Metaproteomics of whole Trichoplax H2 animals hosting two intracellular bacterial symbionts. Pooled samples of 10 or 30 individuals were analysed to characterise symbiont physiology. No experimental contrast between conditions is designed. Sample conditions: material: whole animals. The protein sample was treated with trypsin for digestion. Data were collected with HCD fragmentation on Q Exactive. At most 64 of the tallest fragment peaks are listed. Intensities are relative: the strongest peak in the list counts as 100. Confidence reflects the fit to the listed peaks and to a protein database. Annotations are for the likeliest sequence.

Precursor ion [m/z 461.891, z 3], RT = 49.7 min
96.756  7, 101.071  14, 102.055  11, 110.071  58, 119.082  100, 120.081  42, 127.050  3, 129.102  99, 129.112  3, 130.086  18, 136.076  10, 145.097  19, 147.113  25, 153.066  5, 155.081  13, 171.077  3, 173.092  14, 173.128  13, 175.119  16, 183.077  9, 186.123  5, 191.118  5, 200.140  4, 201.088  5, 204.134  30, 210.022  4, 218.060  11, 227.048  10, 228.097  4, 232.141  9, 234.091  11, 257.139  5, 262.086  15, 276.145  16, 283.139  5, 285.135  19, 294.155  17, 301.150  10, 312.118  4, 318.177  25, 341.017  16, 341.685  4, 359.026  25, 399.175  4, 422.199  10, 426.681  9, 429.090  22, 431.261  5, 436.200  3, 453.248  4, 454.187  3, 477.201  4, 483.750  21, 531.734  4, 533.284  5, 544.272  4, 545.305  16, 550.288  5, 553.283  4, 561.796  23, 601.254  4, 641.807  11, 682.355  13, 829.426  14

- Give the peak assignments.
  {"imm. H": 110.071, "imm. F": 120.081, "y1-H2O": 129.102, "y1-NH3": 130.086, "y1": 147.113, "y2-H2O": 186.123, "y2": 204.134, "a2": 234.091, "b2": 262.086, "internal-GVH": 294.155, "y3-NH3": 301.150, "y3": 318.177, "y6 2+": 341.685, "internal-FHN": 399.175, "y4": 431.261, "internal-C[Carbamidomethyl]GVH": 454.187, "b8 2+": 477.201, "y8 2+": 483.750, "y9 2+": 533.284, "y5": 545.305, "y10-NH3 2+": 553.283, "y10 2+": 561.796, "y11 2+": 641.807, "y6": 682.355, "y7": 829.426}

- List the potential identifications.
  * TC[Carbamidomethyl]GVHFHNINGK | 99%

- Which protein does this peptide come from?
  RRM domain-containing protein (TRIADDRAFT_54175, B3RRB5, Trichoplax adhaerens), residues 158 to 169.

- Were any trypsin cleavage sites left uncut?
  Missed cleavages: none.

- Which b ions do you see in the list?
  b2 and b8.